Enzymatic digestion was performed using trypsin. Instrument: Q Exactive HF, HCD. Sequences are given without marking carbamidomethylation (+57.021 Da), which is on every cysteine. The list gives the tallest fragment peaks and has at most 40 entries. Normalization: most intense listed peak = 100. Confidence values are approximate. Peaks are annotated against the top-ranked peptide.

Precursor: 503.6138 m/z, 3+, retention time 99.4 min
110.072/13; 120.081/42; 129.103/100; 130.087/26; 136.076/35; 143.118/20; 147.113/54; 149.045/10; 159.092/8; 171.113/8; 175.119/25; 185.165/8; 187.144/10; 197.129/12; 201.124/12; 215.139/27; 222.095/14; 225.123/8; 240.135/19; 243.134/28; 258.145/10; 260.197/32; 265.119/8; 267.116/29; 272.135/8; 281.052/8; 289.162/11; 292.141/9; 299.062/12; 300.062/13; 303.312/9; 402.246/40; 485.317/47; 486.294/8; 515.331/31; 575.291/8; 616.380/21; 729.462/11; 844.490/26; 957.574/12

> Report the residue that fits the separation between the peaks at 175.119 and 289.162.
The gap comes to 114.043. The residue that fits is asparagine (N), residue mass 114.043.

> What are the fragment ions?
175.119  y1
289.162  y2
402.246  y3
515.331  y4
616.380  y5
729.462  y6
844.490  y7
957.574  y8
272.135  y2-NH3
267.116  a2
136.076  imm. Y

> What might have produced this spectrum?
1) MYEKIDLTLLNR (99%)